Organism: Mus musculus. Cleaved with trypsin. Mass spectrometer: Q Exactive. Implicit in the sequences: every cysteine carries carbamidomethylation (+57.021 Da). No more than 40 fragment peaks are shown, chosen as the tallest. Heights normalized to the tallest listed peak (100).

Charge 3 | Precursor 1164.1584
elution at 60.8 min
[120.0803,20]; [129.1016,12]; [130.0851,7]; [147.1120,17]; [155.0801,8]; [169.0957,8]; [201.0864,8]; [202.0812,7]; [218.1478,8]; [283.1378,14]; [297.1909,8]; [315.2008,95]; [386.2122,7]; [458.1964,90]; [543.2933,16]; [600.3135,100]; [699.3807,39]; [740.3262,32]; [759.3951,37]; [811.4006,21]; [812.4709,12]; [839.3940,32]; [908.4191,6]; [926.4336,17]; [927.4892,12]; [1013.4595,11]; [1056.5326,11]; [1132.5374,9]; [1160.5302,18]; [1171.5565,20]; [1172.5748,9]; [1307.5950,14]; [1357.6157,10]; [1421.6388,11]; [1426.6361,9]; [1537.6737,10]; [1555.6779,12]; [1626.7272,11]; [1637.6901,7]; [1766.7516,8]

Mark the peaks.
120.0803	immonium F
129.1016	y1-H2O
130.0851	y1-NH3
147.1120	y1
155.0801	int. PG
169.0957	int. PA
201.0864	int. EA
202.0812	int. NS
218.1478	y2
283.1378	int. PGQ
297.1909	y3-H2O
315.2008	y3
458.1964	b4
543.2933	y5
600.3135	y6
699.3807	y7
740.3262	b7
811.4006	a8
812.4709	y8
839.3940	b8
908.4191	b9-H2O
926.4336	b9
927.4892	y9
1013.4595	b10
1056.5326	y10
1132.5374	a11
1160.5302	b11
1171.5565	y11
1307.5950	b12
1357.6157	y13
1421.6388	b13
1426.6361	y14-H3PO4
1555.6779	y15-H3PO4
1626.7272	y16-H3PO4
1766.7516	b16

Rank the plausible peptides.
GREDPGQVSSFFNSEEAES(ph)GEDEDIVGPMPAK (0.98)

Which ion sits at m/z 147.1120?
For m/z 147.1120, the assignment is y1: the last residue (K), charge 1+.

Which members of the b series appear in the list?
b4, b7, b8, b9, b10, b11, b12, b13 and b16.

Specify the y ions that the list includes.
y1, y2, y3, y5, y6, y7, y8, y9, y10, y11 and y13.

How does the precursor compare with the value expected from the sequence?
The calculated m/z equals 1164.1591; accordingly, the error equals -0.6 ppm.